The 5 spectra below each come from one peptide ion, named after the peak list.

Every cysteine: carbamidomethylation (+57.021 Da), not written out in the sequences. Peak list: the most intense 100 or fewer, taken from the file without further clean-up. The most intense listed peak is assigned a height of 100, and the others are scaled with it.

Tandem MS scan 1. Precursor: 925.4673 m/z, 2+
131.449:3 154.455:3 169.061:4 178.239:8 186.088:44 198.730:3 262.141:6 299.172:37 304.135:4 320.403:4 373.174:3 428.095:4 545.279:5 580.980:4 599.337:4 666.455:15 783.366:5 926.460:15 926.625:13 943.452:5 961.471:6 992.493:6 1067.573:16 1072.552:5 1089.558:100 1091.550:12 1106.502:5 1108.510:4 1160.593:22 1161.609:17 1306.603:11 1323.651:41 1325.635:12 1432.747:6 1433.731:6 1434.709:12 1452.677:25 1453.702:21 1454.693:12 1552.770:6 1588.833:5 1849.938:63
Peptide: GQLVEYAPPEQLLQDK + a sodium ion in place of a proton (+21.982 Da) (site open)
Reliability: probable
Ion assignments:
262.141: y2
992.493: y8
1089.558: y9
545.279: y9(2+)
1160.593: y10
1323.651: y11
1452.677: y12
186.088: b2
299.172: b3
1106.502: b10
373.174: y3-17
599.337: y5-17
1306.603: y11-17
1434.709: y12-18
169.061: b2-17
1849.938: prec

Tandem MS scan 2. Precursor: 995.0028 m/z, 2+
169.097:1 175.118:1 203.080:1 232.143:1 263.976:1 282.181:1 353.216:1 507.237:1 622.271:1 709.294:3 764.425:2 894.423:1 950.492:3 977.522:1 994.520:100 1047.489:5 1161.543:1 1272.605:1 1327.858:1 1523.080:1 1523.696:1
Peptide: LAPAIFSQNPLQSN[Deamidated]GTDSK
Reliability: probable
Modified residues: deamidation on N14; Theoretical neutral mass: 1987.9851 Da; Bond coverage: 8 of 18
Ion assignments:
507.237: y5
622.271: y6
709.294: y7
1047.489: y10
1161.543: y11
1523.696: y14
282.181: b3
353.216: b4
894.423: y17-17(2+)
169.097: int. AP

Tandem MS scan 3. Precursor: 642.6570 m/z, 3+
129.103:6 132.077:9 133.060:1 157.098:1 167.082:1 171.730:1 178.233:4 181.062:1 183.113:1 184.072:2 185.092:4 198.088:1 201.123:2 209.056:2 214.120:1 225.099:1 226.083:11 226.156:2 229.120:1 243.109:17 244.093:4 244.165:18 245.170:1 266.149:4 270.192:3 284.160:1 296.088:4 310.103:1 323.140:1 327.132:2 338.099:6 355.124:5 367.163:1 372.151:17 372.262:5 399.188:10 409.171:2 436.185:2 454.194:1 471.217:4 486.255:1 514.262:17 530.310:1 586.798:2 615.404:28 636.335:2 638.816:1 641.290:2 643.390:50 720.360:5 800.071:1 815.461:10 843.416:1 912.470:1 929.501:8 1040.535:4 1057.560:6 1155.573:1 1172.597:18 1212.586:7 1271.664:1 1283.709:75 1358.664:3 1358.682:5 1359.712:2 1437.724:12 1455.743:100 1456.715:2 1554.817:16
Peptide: NQEVPSVDQNSLNEKPK
Reliability: secure
Modified residues: none; Theoretical neutral mass: 1924.9490 Da; Bond coverage: 11 of 16
Ion assignments:
244.165: y2
372.262: y3
815.461: y7
929.501: y8
1057.560: y9
1172.597: y10
586.798: y10(2+)
1271.664: y11
636.335: y11(2+)
1358.682: y12
1455.743: y13
1554.817: y14
243.109: b2
372.151: b3
471.217: b4
129.103: y1-18
226.156: y2-18
912.470: y8-17
1040.535: y9-17
1155.573: y10-17
1437.724: y13-18
225.099: b2-18
226.083: b2-17
355.124: b3-17
454.194: b4-17
157.098: int. PS-28
167.082: int. PS-18
183.113: int. SL-18
185.092: int. PS
201.123: int. SL
229.120: int. EV
244.093: int. DQ
266.149: int. VPS-18
284.160: int. VPS
399.188: int. PSVD
641.290: int. PSVDQN
245.170: y2 13C

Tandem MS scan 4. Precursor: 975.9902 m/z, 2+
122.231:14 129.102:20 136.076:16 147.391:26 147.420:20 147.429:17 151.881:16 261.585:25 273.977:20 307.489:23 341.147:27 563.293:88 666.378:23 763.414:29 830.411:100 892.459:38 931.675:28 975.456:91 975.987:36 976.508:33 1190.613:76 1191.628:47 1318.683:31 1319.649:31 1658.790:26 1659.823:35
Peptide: KYPNEQGQIELSPYQR selected as M+1
Reliability: probable
Modified residues: none; Theoretical neutral mass: 1948.9643 Da; Bond coverage: 6 of 15
Ion assignments:
563.293: y4
763.414: y6
892.459: y7
1190.613: y10
1318.683: y11
1658.790: y14
341.147: int. PNE
136.076: immonium Y

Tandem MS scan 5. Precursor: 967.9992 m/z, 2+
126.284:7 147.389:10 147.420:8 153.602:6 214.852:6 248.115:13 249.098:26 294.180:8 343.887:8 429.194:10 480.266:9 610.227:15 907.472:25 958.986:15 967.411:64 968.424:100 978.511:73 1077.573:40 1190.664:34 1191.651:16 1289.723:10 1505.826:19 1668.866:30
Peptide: QHYDTVLVAGGAELPAHR selected as M+1
Reliability: probable
Modified residues: none; Theoretical neutral mass: 1932.9806 Da; Bond coverage: 7 of 17
Ion assignments:
480.266: y4
907.472: y9
978.511: y10
1077.573: y11
1190.664: y12
1289.723: y13
1668.866: y16
248.115: b2-18
249.098: b2-17
958.986: prec-17(2+)

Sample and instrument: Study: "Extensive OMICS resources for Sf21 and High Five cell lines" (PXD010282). The study's record names Spodoptera frugiperda and Trichoplusia ni. Proteolytic enzyme: trypsin. Multiply charged fragments may be listed at their singly charged m/z, since the data were charge-deconvoluted.